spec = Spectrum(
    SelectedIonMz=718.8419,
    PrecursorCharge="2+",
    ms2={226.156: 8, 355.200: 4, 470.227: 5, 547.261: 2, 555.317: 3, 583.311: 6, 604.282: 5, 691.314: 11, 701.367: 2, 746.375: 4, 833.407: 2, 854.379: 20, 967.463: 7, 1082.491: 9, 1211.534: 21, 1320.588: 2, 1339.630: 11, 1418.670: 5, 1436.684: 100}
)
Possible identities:
* RPEFM[Oxidation]RGGGSGGGR [0.60]
Measured neutral mass: 1435.669 Da
Annotation:
mz,ion
1436.684,precursor
604.282,y8
833.407,b6
547.261,y7

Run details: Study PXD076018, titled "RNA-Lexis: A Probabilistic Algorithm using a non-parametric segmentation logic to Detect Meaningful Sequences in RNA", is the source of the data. This sample is of Homo sapiens origin. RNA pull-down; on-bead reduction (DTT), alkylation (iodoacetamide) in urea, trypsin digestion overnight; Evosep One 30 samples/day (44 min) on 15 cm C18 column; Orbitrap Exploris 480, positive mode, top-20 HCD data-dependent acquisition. Digested with trypsin. Spectra were acquired on Orbitrap Exploris 480. Fragment m/z values are singly charged equivalents where a charge could be assigned, and as recorded otherwise.